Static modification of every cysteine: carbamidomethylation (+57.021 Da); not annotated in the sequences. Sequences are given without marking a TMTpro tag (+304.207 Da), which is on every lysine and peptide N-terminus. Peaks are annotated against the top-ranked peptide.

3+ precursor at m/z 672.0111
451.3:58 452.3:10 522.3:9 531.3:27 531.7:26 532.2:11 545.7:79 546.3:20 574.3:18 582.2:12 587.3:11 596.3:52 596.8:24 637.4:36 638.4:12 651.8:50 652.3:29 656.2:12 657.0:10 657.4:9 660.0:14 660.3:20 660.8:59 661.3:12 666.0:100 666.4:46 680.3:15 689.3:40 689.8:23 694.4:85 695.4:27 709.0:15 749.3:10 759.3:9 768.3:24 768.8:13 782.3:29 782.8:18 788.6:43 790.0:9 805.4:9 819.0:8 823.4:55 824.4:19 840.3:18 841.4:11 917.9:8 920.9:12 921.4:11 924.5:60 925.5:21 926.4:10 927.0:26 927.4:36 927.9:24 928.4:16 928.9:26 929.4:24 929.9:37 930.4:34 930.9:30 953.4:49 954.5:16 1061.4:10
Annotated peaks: precursor-18(3+) = 666.0 | y3 = 694.4 | b6(2+) = 545.7 | y5 = 924.5 | b8(2+) = 660.8 | y1 = 451.3 | y4 = 823.4 | b7(2+) = 596.3 | b5 = 953.4 | b9(2+) = 689.3 | y2 = 637.4 | b10(2+) = 782.3 | y6(2+) = 531.3 | y3 M+1 = 695.4 | y5 M+1 = 925.5 | y4 M+1 = 824.4 | b4 = 840.3 | b5 M+1 = 954.5 | b3 = 680.3 | y2 M+1 = 638.4 | b4 M+1 = 841.4 | y1 M+1 = 452.3 | y4-18 = 805.4
Shortlist: {"CNTCIHTEGWK": 0.99}
Intensity explained: 52%
Bonds covered: 8 of 10
Protein match: Prostate and testis expressed 4 (PATE4, G7NCX6)
Protein positions: 25-35
Order not shown by the fragments: C1-T3

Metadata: Organism of origin: Macaca mulatta. Experimental condition: run type: fraction series; material: seminal fluid; mixed conditions: pre-THC, moderate THC, heavy THC and post-discontinuation samples plus pooled reference. Digestion enzyme: trypsin. Source instrument: Orbitrap Fusion. Fragment m/z values are accurate only to about 0.5.